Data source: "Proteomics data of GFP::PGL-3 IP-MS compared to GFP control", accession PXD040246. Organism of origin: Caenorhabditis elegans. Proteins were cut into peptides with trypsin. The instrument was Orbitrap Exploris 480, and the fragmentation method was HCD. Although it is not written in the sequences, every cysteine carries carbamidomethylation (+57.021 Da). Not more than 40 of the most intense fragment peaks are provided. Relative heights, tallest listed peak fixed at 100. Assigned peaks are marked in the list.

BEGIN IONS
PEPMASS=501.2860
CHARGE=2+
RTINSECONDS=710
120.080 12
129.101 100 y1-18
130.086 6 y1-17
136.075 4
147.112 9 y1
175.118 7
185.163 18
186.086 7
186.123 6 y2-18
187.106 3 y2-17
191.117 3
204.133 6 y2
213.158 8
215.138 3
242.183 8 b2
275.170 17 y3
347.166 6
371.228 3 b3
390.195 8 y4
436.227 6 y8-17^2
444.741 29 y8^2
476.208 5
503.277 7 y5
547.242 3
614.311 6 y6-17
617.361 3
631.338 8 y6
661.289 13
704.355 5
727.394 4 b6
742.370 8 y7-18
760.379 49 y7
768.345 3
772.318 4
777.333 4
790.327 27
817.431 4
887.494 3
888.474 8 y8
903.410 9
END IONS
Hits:
1. LKEQLDAGK, probability 99%
Theoretical neutral mass: 1000.5553 Da
Precursor error: +2.1 ppm
Matched intensity: 66%
Bond coverage: 8 of 8
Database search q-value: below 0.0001
Observed mass: 1000.557 Da
Order taken from the database: none